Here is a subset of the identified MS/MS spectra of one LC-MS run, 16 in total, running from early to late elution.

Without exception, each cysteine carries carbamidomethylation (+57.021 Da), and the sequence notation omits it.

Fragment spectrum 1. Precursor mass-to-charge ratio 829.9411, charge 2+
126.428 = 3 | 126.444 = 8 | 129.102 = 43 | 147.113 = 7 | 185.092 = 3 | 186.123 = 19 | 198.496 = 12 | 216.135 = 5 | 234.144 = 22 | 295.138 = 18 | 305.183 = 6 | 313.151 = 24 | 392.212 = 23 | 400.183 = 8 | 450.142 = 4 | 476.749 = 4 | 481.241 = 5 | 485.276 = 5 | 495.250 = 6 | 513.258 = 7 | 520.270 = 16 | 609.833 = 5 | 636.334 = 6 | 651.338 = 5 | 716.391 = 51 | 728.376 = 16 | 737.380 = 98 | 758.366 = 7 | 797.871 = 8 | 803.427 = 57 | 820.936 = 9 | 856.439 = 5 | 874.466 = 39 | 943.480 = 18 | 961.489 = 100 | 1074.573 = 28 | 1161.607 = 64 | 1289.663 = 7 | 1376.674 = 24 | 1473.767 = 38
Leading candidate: GKPSQSLSASPVQSASK - secure, 99%
Ion assignments: {"y1-H2O": 129.10, "y1": 147.11, "int PS": 185.09, "b2": 186.12, "y2-H2O": 216.14, "y2": 234.14, "int PSQ-H2O": 295.14, "y3": 305.18, "int PSQ": 313.15, "y4": 392.21, "int PSQS": 400.18, "b5-NH3": 481.24, "y5": 520.27, "y13-H2O 2+": 636.33, "y7": 716.39, "y15-H2O 2+": 728.38, "y15 2+": 737.38, "y8": 803.43, "prec-H2O 2+": 820.94, "b9": 856.44, "y9": 874.47, "b10": 943.48, "y10": 961.49, "y11": 1074.57, "y12": 1161.61, "y13": 1289.66, "y15": 1473.77}

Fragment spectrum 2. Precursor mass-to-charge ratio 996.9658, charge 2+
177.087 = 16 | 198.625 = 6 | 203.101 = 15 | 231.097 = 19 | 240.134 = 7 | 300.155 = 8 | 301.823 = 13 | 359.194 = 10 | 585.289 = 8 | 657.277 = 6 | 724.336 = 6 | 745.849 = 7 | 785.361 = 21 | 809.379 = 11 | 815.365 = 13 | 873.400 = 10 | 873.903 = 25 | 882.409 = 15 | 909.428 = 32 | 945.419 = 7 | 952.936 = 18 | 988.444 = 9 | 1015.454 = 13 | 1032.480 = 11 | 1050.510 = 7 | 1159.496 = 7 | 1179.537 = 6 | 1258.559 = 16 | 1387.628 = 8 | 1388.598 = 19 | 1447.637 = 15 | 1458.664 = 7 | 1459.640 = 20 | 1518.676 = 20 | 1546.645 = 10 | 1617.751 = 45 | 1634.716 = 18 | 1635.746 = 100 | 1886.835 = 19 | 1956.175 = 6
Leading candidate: TEKPETEEAKSSEAVEASA - probable, 90%
Ion assignments: {"y2": 177.09, "a2": 203.10, "b2": 231.10, "int EAV": 300.16, "b3": 359.19, "b5": 585.29, "b7": 815.37, "b16 2+": 873.40, "prec-NH3 2+": 988.44, "b9": 1015.45, "y11-NH3": 1032.48, "y16": 1634.72, "b18-NH3": 1886.84}

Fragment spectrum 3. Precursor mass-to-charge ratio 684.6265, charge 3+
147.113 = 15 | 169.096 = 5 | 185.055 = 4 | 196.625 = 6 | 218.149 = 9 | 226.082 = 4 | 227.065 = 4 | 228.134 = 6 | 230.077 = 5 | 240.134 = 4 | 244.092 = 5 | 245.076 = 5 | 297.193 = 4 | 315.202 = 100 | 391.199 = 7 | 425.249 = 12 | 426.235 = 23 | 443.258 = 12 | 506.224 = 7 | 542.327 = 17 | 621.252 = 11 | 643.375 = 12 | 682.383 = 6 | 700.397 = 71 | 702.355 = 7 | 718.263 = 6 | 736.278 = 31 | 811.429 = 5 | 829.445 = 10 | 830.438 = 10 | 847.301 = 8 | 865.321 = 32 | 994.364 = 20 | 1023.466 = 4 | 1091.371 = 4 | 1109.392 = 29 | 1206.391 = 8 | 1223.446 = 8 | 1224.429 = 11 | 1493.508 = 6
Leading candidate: KFDDDDEEDNEGTVQPAK - secure, 99%
Ion assignments: {"y1": 147.11, "int PA": 169.10, "y2": 218.15, "int NE-H2O": 226.08, "int DE-H2O": 227.07, "int VQ": 228.13, "int DN": 230.08, "int NE": 244.09, "int DE": 245.08, "y3-H2O": 297.19, "y3": 315.20, "b3": 391.20, "y4-H2O": 425.25, "y4-NH3": 426.24, "y4": 443.26, "b4": 506.22, "y5": 542.33, "b5": 621.25, "y6": 643.38, "y7-H2O": 682.38, "y7": 700.40, "b6-H2O": 718.26, "b6": 736.28, "y8-H2O": 811.43, "y8": 829.45, "b7-H2O": 847.30, "b7": 865.32, "b8": 994.36, "b9-H2O": 1091.37, "b9": 1109.39, "b10-NH3": 1206.39, "b10": 1223.45, "b13-NH3": 1493.51}

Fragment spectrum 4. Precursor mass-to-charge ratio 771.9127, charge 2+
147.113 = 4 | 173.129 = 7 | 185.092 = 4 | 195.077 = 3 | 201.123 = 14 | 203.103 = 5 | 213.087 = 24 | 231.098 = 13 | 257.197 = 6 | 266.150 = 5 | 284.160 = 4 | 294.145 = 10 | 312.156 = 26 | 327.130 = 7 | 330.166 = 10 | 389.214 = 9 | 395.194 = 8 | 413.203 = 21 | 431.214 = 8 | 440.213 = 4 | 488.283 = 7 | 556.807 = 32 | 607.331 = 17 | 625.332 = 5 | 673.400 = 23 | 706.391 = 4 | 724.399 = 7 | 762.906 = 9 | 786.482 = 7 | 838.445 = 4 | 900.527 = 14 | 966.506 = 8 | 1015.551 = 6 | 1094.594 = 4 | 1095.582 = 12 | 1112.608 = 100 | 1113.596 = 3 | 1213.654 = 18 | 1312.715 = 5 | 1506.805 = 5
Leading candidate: ETVTPDNIGKVNQK - secure, 99%
Ion assignments: {"y1": 147.11, "int TV-CO": 173.13, "int TV": 201.12, "a2": 203.10, "b2-H2O": 213.09, "b2": 231.10, "b3-H2O": 312.16, "int PDN": 327.13, "b3": 330.17, "y3": 389.21, "b4-H2O": 413.20, "b4": 431.21, "int PDNI": 440.21, "y4": 488.28, "y10 2+": 556.81, "y11 2+": 607.33, "int PDNIGK": 625.33, "y6": 673.40, "prec-H2O 2+": 762.91, "y7": 786.48, "y8": 900.53, "y9": 1015.55, "y10-H2O": 1094.59, "y10-NH3": 1095.58, "y10": 1112.61, "y11": 1213.65, "y12": 1312.72}

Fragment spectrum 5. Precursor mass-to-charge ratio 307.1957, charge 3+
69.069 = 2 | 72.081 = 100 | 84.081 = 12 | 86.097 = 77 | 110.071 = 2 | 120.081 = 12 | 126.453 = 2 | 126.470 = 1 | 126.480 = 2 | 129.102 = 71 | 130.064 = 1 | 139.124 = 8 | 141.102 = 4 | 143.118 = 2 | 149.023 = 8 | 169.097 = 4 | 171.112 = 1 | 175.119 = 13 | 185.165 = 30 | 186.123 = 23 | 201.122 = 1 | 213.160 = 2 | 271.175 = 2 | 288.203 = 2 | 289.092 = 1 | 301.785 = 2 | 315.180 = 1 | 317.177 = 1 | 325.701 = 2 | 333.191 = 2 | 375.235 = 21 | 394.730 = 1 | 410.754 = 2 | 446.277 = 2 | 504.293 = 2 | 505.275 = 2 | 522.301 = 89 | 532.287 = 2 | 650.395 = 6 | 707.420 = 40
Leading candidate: VIGKFSIR - secure, 99%
Ion assignments: {"imm V": 72.08, "imm K-NH3": 84.08, "imm L/I": 86.10, "imm F": 120.08, "int IG-CO": 143.12, "int IG": 171.11, "y1": 175.12, "a2": 185.17, "int GK": 186.12, "int SI": 201.12, "b2": 213.16, "y2-NH3": 271.18, "y2": 288.20, "y5 2+": 325.70, "int GKF": 333.19, "y3": 375.24, "y7 2+": 410.75, "int IGKF": 446.28, "y4-H2O": 504.29, "y4-NH3": 505.28, "y4": 522.30, "y5": 650.40, "y6": 707.42}

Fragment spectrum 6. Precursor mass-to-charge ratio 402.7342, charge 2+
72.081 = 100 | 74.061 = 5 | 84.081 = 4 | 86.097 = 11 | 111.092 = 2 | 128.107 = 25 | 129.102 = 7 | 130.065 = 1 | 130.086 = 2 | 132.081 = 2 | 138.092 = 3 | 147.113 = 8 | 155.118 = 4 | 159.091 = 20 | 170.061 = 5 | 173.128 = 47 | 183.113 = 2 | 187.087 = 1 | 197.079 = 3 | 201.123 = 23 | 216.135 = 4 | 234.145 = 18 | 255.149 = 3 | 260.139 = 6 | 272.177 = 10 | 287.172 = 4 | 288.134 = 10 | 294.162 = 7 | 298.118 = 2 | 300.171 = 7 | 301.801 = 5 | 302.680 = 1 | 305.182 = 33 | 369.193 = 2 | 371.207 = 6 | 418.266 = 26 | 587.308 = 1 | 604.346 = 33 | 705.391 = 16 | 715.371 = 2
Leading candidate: VTWLASK - secure, 99%
Ion assignments: {"imm V": 72.08, "imm T": 74.06, "imm K-NH3": 84.08, "imm L/I": 86.10, "y1-H2O": 129.10, "y1-NH3": 130.09, "y1": 147.11, "imm W": 159.09, "a2": 173.13, "b2-H2O": 183.11, "b2": 201.12, "y2-H2O": 216.14, "y2": 234.15, "int TW-CO": 260.14, "int WL-CO": 272.18, "y3-H2O": 287.17, "int TW": 288.13, "y5-NH3 2+": 294.16, "int WL": 300.17, "y5 2+": 302.68, "y3": 305.18, "b3-H2O": 369.19, "int WLA": 371.21, "y4": 418.27, "y5": 604.35, "y6": 705.39}

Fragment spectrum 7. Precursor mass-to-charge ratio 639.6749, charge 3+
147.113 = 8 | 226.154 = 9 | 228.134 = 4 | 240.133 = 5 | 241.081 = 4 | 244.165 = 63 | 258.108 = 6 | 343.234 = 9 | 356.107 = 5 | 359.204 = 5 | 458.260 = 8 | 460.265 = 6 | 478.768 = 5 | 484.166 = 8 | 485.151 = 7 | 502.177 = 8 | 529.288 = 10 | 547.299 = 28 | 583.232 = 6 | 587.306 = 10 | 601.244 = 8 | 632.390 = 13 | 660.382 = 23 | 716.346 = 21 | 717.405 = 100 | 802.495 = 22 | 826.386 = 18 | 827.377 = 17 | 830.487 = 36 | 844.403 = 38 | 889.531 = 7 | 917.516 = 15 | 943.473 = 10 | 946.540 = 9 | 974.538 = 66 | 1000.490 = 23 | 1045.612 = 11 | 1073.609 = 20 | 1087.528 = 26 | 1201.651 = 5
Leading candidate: RGVFSIGLSGVQEEDVPK - secure, 99%
Ion assignments: {"y1": 147.11, "y2-H2O": 226.15, "int VQ": 228.13, "y2": 244.17, "int QE": 258.11, "y3": 343.23, "b7 2+": 359.20, "y4": 458.26, "b4": 460.27, "b10-H2O 2+": 478.77, "int QEED": 502.18, "b5-H2O": 529.29, "b5": 547.30, "y5": 587.31, "a6": 632.39, "b6": 660.38, "y6": 716.35, "b7": 717.41, "a8": 802.50, "y7-H2O": 826.39, "y7-NH3": 827.38, "b8": 830.49, "y7": 844.40, "b9": 917.52, "y8": 943.47, "a10": 946.54, "b10": 974.54, "y9": 1000.49, "a11": 1045.61, "b11": 1073.61, "y10": 1087.53}

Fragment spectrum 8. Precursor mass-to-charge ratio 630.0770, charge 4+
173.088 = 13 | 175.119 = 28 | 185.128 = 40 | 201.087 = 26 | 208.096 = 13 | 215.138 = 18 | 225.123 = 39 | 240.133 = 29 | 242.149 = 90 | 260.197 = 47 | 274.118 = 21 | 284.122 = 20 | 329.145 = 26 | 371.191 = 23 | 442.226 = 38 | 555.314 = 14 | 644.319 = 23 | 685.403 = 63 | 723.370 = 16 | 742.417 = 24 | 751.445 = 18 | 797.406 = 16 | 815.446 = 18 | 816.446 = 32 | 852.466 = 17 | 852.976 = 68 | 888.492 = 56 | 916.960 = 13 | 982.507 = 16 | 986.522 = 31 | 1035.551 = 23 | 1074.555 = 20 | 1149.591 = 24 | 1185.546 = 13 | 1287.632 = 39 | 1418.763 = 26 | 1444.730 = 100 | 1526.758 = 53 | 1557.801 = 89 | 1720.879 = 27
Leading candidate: LQEALNQYLGTHNFHNYTILK - secure, 99%
Ion assignments: {"int AL": 185.13, "int EA": 201.09, "int TI": 215.14, "b2-NH3": 225.12, "b2": 242.15, "y2": 260.20, "int QEA": 329.15, "b3": 371.19, "b4": 442.23, "b5": 555.31, "y6": 751.45, "b7": 797.41, "y7": 888.49, "y8": 1035.55, "y9": 1149.59, "y12": 1444.73, "y13": 1557.80, "y14": 1720.88}

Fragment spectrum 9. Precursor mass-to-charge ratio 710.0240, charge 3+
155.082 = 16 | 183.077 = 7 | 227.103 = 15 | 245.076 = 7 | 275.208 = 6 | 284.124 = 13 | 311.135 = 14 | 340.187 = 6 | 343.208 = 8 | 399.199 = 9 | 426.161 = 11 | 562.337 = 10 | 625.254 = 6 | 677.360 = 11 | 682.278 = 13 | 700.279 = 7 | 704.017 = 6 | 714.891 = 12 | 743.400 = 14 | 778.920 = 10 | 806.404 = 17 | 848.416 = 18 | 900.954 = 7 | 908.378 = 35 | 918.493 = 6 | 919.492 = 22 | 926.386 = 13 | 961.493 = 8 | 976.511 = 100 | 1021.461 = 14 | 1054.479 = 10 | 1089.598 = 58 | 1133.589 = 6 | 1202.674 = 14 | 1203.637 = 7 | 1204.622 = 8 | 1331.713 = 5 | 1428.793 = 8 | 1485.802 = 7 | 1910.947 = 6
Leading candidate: QAQDEAGPEILGLEDTWKK - secure, 99%
Ion assignments: {"int GP": 155.08, "b2-NH3": 183.08, "int PE": 227.10, "int DE": 245.08, "y2": 275.21, "int GPE": 284.12, "b3-NH3": 311.14, "int PEI": 340.19, "b4-NH3": 426.16, "y4": 562.34, "b6-H2O": 625.25, "y5": 677.36, "b7-H2O": 682.28, "prec-H2O 3+": 704.02, "y12 2+": 714.89, "y13 2+": 743.40, "y14 2+": 778.92, "y6": 806.40, "y16 2+": 900.95, "b9-H2O": 908.38, "y7": 919.49, "b9": 926.39, "y8": 976.51, "b10-H2O": 1021.46, "y9": 1089.60, "y10": 1202.67, "y11": 1331.71, "y12": 1428.79, "y13": 1485.80, "y17-H2O": 1910.95}

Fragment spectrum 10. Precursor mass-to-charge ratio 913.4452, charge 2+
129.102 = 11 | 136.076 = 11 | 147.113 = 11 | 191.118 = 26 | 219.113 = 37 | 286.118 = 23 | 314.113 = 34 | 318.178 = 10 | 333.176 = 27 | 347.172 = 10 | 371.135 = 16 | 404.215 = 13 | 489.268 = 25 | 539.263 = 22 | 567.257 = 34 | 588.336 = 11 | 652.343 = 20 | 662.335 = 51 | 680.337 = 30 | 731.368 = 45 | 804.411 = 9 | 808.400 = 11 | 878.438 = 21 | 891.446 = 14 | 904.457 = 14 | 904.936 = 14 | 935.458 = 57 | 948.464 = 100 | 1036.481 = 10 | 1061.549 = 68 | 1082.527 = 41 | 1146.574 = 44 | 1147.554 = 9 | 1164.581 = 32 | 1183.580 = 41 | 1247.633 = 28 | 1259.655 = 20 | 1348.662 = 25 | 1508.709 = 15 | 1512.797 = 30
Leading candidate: AFVCTWLGSSEVGVGEK - secure, 99%
Ion assignments: {"y1-H2O": 129.10, "y1": 147.11, "a2": 191.12, "b2": 219.11, "b3": 318.18, "y3": 333.18, "y5": 489.27, "y6": 588.34, "y8": 804.41, "y9": 891.45, "prec-NH3 2+": 904.94, "b8": 935.46, "y10": 948.46, "y11": 1061.55, "y12": 1247.63, "y13": 1348.66, "y14": 1508.71}

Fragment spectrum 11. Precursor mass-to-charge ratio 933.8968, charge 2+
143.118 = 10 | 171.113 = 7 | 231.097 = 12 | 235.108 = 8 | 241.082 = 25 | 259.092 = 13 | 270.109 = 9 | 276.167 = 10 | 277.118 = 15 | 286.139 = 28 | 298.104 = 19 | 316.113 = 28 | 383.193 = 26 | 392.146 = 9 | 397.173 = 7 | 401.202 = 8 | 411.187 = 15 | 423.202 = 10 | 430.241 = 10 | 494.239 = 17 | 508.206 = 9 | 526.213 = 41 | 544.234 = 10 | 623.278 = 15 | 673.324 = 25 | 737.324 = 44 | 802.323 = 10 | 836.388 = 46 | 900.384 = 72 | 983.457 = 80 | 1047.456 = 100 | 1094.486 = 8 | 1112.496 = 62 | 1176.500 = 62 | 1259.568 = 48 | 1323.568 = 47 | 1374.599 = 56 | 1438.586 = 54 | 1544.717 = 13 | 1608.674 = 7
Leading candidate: EEGLDFEFYNEAM(+15.99)TR - secure, 99%
Ion assignments: {"int GL-CO": 143.12, "int GL": 171.11, "a2": 231.10, "b2-H2O": 241.08, "b2": 259.09, "y2": 276.17, "int FE": 277.12, "int GLD": 286.14, "b3-H2O": 298.10, "b3": 316.11, "int DFE": 392.15, "b4-H2O": 411.19, "y3": 423.20, "y4-CH4SO": 430.24, "y4": 494.24, "b5-H2O": 526.21, "y5": 623.28, "y6-CH4SO": 673.32, "y6": 737.32, "b7-H2O": 802.32, "y7-CH4SO": 836.39, "y7": 900.38, "y8-CH4SO": 983.46, "y8": 1047.46, "y9-CH4SO": 1112.50, "y9": 1176.50, "y10-CH4SO": 1259.57, "y10": 1323.57, "y11-CH4SO": 1374.60, "y11": 1438.59}

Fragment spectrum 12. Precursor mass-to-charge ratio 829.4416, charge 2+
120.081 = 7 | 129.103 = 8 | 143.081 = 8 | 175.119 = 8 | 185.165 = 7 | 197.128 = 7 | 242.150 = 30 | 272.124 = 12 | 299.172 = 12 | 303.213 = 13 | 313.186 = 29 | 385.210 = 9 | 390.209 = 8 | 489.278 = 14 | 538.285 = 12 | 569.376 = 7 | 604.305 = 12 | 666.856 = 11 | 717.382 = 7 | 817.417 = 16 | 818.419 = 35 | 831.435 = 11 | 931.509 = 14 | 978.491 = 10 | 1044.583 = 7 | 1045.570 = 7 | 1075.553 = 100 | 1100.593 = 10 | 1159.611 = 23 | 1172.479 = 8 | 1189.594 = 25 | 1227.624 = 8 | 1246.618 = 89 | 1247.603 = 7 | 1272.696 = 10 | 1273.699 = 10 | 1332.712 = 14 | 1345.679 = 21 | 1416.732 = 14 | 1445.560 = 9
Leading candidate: GAIAVGNPFNLDVTNR - probable, 90%
Ion assignments: {"imm F": 120.08, "y1": 175.12, "b3": 242.15, "b4": 313.19, "y3": 390.21, "y4": 489.28, "y9 2+": 538.29, "y5": 604.31, "y6": 717.38, "y7": 831.44, "y8": 978.49, "y9": 1075.55, "y10": 1189.59, "y11": 1246.62, "y12": 1345.68, "y13": 1416.73}

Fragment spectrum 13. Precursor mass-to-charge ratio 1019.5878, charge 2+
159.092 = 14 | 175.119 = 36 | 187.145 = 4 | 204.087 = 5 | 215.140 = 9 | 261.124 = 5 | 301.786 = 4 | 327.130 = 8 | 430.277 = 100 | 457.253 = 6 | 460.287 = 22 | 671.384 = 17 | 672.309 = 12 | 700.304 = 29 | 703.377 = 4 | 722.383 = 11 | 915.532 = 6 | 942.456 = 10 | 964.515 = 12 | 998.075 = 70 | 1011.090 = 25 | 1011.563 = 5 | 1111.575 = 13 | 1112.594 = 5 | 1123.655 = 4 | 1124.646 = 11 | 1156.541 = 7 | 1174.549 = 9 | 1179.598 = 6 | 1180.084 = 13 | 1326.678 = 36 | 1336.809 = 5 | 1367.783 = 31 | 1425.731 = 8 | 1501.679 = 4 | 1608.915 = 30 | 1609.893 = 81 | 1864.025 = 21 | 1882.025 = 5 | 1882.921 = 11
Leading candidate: TLAQTRPLLELVSADALAR - probable, 90%
Ion assignments: {"y1": 175.12, "a2": 187.15, "b2": 215.14, "y4": 430.28, "int AQTR": 457.25, "b6": 671.38, "y7": 703.38, "y9": 915.53, "prec-NH3 2+": 1011.09, "b10": 1123.66, "y13": 1367.78, "b15": 1608.92, "b18": 1864.03}

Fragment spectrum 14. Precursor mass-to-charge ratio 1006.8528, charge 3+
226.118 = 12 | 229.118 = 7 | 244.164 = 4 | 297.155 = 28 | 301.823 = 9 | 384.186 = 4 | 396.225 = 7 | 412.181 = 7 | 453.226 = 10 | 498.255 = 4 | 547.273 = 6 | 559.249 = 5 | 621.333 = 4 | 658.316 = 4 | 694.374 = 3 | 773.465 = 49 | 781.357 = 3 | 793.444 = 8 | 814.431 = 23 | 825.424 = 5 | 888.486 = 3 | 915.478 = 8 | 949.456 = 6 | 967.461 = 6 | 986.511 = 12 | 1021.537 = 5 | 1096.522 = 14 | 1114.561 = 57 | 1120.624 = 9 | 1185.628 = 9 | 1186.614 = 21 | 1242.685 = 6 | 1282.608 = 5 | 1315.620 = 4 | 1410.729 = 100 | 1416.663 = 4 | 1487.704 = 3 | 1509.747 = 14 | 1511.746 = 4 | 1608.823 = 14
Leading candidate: HMALPQTTSFPAQVVPQAPEDPLFGLAR - probable, 90%
Ion assignments: {"int PQ": 226.12, "int PAQ": 297.16, "int PAQV": 396.23, "b4": 453.23, "y7": 773.47, "y8": 888.49, "b9-H2O": 949.46, "b9": 967.46, "b10-H2O": 1096.52, "y11": 1185.63, "b12": 1282.61, "y13": 1410.73, "b14": 1509.75, "b15": 1608.82}

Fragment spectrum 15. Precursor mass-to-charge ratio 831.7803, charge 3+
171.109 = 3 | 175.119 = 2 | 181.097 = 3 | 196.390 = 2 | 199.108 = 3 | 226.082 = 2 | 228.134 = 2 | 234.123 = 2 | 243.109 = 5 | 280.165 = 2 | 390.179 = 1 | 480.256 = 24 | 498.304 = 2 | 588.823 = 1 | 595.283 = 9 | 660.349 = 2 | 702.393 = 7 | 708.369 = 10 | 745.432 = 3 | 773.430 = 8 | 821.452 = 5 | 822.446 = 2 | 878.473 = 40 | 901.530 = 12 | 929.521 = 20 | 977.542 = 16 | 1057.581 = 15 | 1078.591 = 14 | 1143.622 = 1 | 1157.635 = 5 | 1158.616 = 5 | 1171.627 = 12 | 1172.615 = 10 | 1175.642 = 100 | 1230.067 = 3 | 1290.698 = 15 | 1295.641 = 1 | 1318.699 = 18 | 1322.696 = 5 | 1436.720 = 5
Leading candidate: LRDLGFAGVQNFPTVGLIDGTFR - secure, 99%
Ion assignments: {"y1": 175.12, "int PT-H2O": 181.10, "int PT": 199.11, "int VQ": 228.13, "int QN": 243.11, "int QNF": 390.18, "y4": 480.26, "b4": 498.30, "y5": 595.28, "b6": 702.39, "y6": 708.37, "a7": 745.43, "b7": 773.43, "y7": 821.45, "y8": 878.47, "a9": 901.53, "b9": 929.52, "y9": 977.54, "b10": 1057.58, "y10": 1078.59, "a11": 1143.62, "y11-H2O": 1157.64, "y11-NH3": 1158.62, "b11": 1171.63, "y11": 1175.64, "a12": 1290.70, "b12": 1318.70}

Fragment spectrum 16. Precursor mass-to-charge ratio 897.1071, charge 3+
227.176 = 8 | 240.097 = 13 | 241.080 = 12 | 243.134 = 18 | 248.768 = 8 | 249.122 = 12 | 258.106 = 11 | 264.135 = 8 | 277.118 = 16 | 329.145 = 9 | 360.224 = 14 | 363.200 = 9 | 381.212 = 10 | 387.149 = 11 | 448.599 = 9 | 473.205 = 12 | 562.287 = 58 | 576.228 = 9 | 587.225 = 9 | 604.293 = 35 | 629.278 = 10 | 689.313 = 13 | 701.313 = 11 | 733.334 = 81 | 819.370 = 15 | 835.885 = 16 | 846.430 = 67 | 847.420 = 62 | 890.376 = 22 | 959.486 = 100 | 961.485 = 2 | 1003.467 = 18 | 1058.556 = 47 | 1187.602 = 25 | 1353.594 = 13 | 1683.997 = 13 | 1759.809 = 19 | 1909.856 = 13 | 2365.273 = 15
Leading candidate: EFVDAQEALEEQLEVIIEDENVK - probable, 90%
Ion assignments: {"int II": 227.18, "int QE-H2O": 240.10, "int LE": 243.13, "a2": 249.12, "int QE": 258.11, "b2": 277.12, "int AQE": 329.15, "y3": 360.22, "int EEQ": 387.15, "b4-H2O": 473.21, "y5": 604.29, "y6": 733.33, "y7": 846.43, "b8": 890.38, "y8": 959.49, "b9": 1003.47, "y9": 1058.56, "y10": 1187.60}

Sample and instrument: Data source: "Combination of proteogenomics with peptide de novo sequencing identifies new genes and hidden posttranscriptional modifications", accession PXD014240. Organism(s): Sordaria macrospora. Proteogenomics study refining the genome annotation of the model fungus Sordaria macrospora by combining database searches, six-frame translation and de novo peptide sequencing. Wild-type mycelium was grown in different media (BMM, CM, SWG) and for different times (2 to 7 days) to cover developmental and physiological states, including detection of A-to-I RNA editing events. The sample: strain: R19027 (wild type); genotype: wild type; genome: PRJNA391581; material: mycelium; time: 7 days; medium: BMM liquid medium; method: trypsin digestion, pH 8. The digest was prepared with trypsin.